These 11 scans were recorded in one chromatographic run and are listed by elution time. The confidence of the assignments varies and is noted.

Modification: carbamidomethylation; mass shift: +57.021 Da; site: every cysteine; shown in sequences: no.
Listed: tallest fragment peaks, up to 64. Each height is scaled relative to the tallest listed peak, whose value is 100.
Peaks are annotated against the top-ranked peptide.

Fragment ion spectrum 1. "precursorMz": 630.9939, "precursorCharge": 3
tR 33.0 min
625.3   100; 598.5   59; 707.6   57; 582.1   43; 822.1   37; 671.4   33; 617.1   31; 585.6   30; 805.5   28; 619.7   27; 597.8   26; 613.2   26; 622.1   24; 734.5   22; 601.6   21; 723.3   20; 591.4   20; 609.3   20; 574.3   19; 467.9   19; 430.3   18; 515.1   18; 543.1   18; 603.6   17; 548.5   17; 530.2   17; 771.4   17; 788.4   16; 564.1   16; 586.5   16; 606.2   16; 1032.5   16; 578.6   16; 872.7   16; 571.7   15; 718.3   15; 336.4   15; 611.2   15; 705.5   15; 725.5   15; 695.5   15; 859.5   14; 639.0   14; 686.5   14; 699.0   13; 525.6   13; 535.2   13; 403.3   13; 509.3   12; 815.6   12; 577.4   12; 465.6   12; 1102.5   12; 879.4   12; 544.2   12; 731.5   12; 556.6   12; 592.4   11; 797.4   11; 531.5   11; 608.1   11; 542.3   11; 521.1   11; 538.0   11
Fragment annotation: {"625.3": "p-H2O+++", "707.6": "y12++", "582.1": "y15+++ or y10++", "822.1": "y14++", "617.1": "y5", "805.5": "y7", "467.9": "y8++", "530.2": "y4", "771.4": "y13++", "872.7": "y15++", "718.3": "y6", "639.0": "y11++", "525.6": "y9++"}
Proposed peptide: FTTKHLNDESTSKQVR
Confidence: 0.99
Precursor error: +0.2 ppm

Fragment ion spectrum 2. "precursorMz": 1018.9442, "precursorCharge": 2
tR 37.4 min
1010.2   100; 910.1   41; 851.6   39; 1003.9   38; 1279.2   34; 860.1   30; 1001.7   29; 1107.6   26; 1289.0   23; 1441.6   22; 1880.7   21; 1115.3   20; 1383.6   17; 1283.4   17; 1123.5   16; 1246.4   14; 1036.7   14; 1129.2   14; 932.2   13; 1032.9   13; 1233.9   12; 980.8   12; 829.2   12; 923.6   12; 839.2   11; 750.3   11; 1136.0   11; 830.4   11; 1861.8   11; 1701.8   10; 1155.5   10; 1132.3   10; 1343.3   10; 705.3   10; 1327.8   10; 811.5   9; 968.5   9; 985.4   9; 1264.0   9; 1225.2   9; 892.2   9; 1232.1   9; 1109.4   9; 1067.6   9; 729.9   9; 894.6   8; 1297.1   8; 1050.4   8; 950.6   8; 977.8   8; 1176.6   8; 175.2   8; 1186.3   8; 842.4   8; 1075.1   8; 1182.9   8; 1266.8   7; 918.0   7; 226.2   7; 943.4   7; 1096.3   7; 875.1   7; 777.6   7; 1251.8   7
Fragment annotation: {"1010.2": "p-H2O++", "860.1": "y19++", "1107.6": "y13-NH3", "1441.6": "y17-NH3", "1383.6": "y16-H2O", "932.2": "y21++ or b22++", "923.6": "y10", "750.3": "b9", "705.3": "y7-NH3", "811.5": "y18++", "1067.6": "y12", "729.9": "y17++", "894.6": "y20-H2O++", "1050.4": "y12-NH3", "1096.3": "b13-H2O"}
Proposed peptide: SSGSPYGGGYGSGGGSGGYGGRR
Confidence: 0.90
Precursor error: +0.3 ppm

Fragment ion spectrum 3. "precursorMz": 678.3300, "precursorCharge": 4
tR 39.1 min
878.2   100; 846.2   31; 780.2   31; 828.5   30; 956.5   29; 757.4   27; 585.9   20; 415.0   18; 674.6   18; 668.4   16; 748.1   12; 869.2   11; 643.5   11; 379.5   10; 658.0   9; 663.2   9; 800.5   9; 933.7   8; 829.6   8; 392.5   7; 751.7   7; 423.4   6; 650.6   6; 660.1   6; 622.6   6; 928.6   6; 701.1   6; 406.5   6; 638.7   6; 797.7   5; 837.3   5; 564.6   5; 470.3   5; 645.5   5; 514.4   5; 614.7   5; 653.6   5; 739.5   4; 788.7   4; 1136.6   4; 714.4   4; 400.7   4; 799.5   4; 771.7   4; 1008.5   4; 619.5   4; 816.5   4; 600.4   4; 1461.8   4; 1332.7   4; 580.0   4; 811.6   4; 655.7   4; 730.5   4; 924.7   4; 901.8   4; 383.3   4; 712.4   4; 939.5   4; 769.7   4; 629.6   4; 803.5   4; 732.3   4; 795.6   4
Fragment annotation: {"878.2": "y16++", "780.2": "y14++", "828.5": "b7", "956.5": "b8", "757.4": "b6", "585.9": "y16+++", "415.0": "b7++", "869.2": "y16-H2O++", "643.5": "b5", "379.5": "b6++", "800.5": "a7 or b22-H2O+++", "751.7": "y13++", "423.4": "y3", "514.4": "b4", "739.5": "b6-H2O", "1136.6": "y10", "1008.5": "y9", "939.5": "b8-NH3"}
Proposed peptide: LREDENAQPVGTTYQKTDAAVEM[Oxidation]K
Confidence: 0.99
Precursor error: -0.3 ppm

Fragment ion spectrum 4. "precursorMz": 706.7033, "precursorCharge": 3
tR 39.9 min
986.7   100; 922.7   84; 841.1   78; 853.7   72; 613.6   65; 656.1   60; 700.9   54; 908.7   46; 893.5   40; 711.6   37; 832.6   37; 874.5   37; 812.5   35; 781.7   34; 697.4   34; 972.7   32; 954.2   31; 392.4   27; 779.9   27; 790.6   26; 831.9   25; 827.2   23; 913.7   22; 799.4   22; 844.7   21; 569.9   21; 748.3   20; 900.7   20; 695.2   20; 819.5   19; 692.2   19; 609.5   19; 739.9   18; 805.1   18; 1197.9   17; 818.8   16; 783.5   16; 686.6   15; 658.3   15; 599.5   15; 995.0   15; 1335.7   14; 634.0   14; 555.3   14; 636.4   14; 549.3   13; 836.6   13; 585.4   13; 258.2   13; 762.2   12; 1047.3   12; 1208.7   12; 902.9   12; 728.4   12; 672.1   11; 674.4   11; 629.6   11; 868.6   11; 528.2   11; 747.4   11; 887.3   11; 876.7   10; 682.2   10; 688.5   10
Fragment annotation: {"986.7": "b17++", "922.7": "b16++", "841.1": "b15++", "613.6": "b10++", "700.9": "p-H2O+++", "893.5": "y8", "711.6": "b12++", "697.4": "y6", "392.4": "b6++", "790.6": "y14++ or b14++", "913.7": "b16-H2O++", "739.9": "b13++", "783.5": "b6", "658.3": "b17+++", "1335.7": "y12", "549.3": "b9++", "258.2": "y2-NH3", "868.6": "y15++"}
Proposed peptide: LRLREDENAQPVGTTYQK
Confidence: 0.99
Precursor error: +0.7 ppm

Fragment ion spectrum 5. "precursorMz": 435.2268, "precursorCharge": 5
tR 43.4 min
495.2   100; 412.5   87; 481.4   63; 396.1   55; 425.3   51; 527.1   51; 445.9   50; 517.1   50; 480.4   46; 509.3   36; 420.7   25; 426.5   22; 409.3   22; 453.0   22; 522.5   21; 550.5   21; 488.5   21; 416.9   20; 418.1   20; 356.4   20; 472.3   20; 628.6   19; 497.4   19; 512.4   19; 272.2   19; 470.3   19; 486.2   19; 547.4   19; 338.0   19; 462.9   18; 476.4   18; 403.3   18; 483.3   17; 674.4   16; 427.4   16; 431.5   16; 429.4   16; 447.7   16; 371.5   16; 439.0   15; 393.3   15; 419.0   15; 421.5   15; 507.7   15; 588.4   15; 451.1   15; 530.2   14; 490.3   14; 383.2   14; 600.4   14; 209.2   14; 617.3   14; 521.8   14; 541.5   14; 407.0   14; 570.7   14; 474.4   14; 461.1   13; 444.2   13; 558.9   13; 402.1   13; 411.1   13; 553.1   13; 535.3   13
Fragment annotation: {"481.4": "y9++", "445.9": "y8++", "517.1": "y10++", "480.4": "y4", "409.3": "y3", "497.4": "b11++", "272.2": "y2", "674.4": "y6", "209.2": "b2", "617.3": "y5"}
Proposed peptide: AHATAKATVAAFAASEGHAHPR
Confidence: 0.99
Precursor error: -0.4 ppm

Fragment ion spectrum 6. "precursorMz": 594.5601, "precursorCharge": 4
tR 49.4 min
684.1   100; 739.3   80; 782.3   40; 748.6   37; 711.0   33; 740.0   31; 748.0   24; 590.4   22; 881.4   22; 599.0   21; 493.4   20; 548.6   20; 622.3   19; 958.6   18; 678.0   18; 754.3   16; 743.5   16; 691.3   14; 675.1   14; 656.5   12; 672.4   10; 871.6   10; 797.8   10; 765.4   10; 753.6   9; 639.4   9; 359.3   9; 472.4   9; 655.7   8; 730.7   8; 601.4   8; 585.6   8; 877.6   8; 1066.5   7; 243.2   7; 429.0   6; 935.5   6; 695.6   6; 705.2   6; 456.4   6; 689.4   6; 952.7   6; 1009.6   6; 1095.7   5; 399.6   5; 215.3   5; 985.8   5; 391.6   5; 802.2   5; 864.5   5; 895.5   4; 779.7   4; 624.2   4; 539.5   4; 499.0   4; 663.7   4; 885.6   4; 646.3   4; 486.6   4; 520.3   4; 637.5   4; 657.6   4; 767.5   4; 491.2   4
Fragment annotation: {"684.1": "y13++", "782.3": "b6", "711.0": "b19+++", "748.0": "y14++", "881.4": "b7", "599.0": "y11++", "548.6": "y10++", "622.3": "b5", "958.6": "y9", "743.5": "y7", "675.1": "y13-H2O++", "672.4": "y6", "871.6": "y8", "797.8": "y15++", "765.4": "b6-NH3", "359.3": "y3", "472.4": "y4", "655.7": "y12++", "601.4": "y5", "877.6": "y16++", "1066.5": "b9", "952.7": "b17++", "1095.7": "y10", "985.8": "y18++", "864.5": "b7-NH3"}
Proposed peptide: KYNTDCVQGLTHSKAAEILAR
Confidence: 0.99
Precursor error: +2.1 ppm

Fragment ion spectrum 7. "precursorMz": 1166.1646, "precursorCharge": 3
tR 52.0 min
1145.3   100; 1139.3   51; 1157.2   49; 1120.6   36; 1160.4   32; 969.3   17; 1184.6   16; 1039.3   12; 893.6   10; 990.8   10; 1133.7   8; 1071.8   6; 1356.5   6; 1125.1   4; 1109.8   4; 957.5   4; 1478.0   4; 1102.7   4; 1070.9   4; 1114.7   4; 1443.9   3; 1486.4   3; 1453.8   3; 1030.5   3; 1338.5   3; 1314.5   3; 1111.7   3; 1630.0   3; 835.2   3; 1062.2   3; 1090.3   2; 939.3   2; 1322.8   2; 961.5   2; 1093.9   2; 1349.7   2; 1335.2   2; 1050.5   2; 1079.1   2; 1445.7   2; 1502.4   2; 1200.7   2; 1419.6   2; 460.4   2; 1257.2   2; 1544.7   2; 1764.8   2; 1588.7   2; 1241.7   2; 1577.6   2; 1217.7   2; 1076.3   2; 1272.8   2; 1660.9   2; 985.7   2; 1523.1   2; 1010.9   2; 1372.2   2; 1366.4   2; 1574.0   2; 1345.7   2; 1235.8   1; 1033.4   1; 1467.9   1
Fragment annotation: {"1157.2": "b20++", "1160.4": "p-H2O+++", "1184.6": "y10", "990.8": "y25+++", "1356.5": "b12", "1070.9": "y18++", "1338.5": "b12-H2O", "1322.8": "b23++"}
Proposed peptide: QVGQDGCGYFEDRRPSANCDPYAVTEAMM[Oxidation]R
Confidence: 0.45
Close rivals: QVGQDGCGYFEDRRPSANCDPYAVTEAM[Oxidation]MR (0.45)
The doubt is over which residue is modified.

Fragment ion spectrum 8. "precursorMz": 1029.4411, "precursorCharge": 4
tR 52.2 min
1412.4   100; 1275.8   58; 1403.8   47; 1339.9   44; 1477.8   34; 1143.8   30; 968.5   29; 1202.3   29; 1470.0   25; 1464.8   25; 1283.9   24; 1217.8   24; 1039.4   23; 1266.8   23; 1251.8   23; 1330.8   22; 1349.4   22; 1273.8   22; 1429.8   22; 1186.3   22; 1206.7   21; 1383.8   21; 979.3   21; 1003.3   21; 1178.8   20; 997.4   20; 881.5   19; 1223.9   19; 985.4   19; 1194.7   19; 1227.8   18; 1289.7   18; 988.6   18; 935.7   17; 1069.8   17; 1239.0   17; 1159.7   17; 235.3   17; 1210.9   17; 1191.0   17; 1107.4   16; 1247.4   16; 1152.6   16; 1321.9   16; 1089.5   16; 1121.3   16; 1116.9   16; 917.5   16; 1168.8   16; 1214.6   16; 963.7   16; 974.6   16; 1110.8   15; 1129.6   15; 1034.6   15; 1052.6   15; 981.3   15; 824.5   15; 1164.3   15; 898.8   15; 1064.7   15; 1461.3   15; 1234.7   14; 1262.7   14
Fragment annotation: {"1477.8": "a13", "968.5": "y9", "1039.4": "y10", "1251.8": "b21++", "1349.4": "y25++", "1429.8": "b25++ or y14", "881.5": "y8", "1223.9": "y33+++", "1289.7": "b11", "988.6": "y27+++", "1152.6": "b10", "917.5": "b16++", "824.5": "y7"}
Proposed peptide: TGQCIQSFETHESDVNSVRYYPSGDAFASGSDDATCR
Confidence: 0.90
Precursor error: +0.3 ppm

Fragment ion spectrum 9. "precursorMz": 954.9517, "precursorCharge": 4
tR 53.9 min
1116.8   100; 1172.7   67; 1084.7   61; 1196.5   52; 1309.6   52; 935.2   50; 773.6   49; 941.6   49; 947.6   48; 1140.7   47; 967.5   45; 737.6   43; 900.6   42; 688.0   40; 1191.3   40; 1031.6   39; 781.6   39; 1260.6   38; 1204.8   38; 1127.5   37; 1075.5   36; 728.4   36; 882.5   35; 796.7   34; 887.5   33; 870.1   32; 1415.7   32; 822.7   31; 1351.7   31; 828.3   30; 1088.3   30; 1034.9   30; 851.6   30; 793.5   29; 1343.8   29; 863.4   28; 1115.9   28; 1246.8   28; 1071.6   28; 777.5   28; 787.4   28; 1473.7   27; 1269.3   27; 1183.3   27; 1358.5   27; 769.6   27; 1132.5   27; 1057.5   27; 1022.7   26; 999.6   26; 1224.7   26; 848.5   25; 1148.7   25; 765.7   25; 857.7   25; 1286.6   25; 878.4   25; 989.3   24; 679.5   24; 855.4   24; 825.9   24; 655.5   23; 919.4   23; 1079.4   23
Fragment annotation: {"1172.7": "y23++", "1309.6": "b25++", "947.6": "b8", "737.6": "b13++", "688.0": "b12++ or y20+++", "781.6": "y7", "1260.6": "b11", "1075.5": "b9", "1415.7": "y14", "822.7": "b15++", "1071.6": "b20-H2O++", "1473.7": "b13", "1358.5": "y13", "1132.5": "b10", "1057.5": "b9-H2O", "999.6": "b18-H2O++"}
Proposed peptide: GFSEEQLRQGQNVIGLQMGSNKGASQSGM[Oxidation]TGYGMPR
Confidence: 0.55
Close rivals: GFSEEQLRQGQNVIGLQM[Oxidation]GSNKGASQSGMTGYGMPR (0.25); GFSEEQLRQGQNVIGLQMGSNKGASQSGMTGYGM[Oxidation]PR (0.05)
The doubt is over which residue is modified.

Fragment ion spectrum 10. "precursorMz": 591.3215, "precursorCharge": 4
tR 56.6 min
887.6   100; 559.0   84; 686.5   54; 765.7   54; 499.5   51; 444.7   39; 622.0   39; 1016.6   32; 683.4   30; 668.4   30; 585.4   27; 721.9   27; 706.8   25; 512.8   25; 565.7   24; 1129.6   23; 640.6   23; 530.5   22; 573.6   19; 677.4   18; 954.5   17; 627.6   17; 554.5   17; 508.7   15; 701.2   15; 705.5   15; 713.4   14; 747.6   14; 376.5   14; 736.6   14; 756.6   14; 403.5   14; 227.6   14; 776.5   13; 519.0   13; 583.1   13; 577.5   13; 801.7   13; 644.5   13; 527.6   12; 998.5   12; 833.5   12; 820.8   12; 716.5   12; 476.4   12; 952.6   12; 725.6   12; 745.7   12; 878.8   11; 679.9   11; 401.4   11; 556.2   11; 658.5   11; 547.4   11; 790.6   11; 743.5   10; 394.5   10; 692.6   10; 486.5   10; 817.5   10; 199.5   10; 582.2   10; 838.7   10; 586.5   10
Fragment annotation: {"887.6": "y8", "686.5": "b7", "765.7": "y14++", "499.5": "y5", "444.7": "y8++", "622.0": "y11++", "1016.6": "y9", "668.4": "b7-H2O", "585.4": "b6", "721.9": "y13++", "1129.6": "y10", "627.6": "y6", "833.5": "b8", "745.7": "y20+++", "790.6": "y7", "586.5": "b6 isotope"}
Proposed peptide: GADKVNTFSSLLLEPYKPPSAK
Confidence: 0.99
Precursor error: -0.5 ppm

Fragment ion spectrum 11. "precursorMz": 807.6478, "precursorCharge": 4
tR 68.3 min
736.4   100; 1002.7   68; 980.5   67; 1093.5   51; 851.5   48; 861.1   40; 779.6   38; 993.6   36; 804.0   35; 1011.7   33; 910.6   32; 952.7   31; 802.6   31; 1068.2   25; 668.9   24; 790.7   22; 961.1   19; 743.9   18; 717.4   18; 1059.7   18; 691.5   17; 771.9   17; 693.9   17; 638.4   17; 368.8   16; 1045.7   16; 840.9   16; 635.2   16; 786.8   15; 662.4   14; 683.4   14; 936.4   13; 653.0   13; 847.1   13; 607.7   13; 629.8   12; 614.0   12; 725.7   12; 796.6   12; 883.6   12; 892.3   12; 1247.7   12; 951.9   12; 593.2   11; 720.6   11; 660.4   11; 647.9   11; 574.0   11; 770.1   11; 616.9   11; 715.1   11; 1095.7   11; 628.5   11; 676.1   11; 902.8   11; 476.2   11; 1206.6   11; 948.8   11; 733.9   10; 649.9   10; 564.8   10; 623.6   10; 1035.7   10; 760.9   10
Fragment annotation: {"736.4": "y6", "1002.7": "b19-H2O++", "980.5": "y8", "1093.5": "y9", "851.5": "y7", "861.1": "b16++", "779.6": "b15++", "1011.7": "b19++", "910.6": "b17++", "1068.2": "b20++", "961.1": "b18++", "717.4": "b7", "368.8": "y6++", "660.4": "b6", "476.2": "y4 or a5", "1206.6": "y10"}
Proposed peptide: DSDSVRGGGKDWPTVYVTTILEDPYVMAR
Confidence: 0.90
Precursor error: +0.5 ppm

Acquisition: Organism(s): Pogona vitticeps. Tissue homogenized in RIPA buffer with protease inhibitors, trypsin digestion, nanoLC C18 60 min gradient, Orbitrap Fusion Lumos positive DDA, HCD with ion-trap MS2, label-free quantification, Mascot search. Digestion: trypsin. The experiment used Orbitrap Fusion Lumos as its mass spectrometer. MS2 resolution: low (0.5 m/z tolerance).